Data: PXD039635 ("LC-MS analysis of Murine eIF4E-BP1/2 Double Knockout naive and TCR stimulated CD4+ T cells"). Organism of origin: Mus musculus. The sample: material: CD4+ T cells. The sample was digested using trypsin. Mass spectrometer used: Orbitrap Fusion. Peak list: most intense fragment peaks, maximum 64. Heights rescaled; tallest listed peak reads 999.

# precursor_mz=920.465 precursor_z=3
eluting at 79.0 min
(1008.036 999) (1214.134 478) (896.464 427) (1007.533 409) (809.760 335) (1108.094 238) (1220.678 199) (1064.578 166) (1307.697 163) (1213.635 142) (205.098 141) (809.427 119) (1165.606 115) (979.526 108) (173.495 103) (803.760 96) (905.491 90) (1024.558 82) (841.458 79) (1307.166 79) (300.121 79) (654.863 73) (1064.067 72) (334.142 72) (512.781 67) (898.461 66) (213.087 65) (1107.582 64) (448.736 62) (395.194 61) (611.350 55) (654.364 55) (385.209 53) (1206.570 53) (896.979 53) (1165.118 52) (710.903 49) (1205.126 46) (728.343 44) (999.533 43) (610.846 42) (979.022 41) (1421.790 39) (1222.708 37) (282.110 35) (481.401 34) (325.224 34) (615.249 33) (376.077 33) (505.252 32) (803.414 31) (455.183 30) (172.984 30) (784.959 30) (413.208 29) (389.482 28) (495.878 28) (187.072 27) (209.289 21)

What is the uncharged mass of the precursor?
In daltons, 2758.373, from (m/z − 1.00728) × 3.

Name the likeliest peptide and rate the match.
FGEPDSIGFQNFLSPVKPAGASGPSPR (0.99)

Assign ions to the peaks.
- 205.098: b2
- 282.110: internal PDS-H2O
- 300.121: internal PDS
- 325.224: internal PVK
- 334.142: b3
- 413.208: internal PDSI
- 448.736: y10²⁺
- 512.781: y11²⁺
- 610.846: y13²⁺
- 611.350: y13²⁺ iso1
- 615.249: b6-H2O
- 654.364: y14²⁺
- 654.863: y14²⁺ iso1
- 710.903: y15²⁺
- 809.427: y24³⁺
- 809.760: y24³⁺ iso1
- 841.458: y17²⁺
- 896.464: y10
- 896.979: y18-NH3²⁺
- 905.491: y18²⁺
- 979.022: y19²⁺
- 1007.533: y20²⁺
- 1024.558: y11
- 1064.067: y21²⁺
- 1107.582: y22²⁺
- 1165.118: y23²⁺
- 1205.126: y24-NH3²⁺
- 1213.635: y24²⁺
- 1220.678: y13
- 1307.697: y14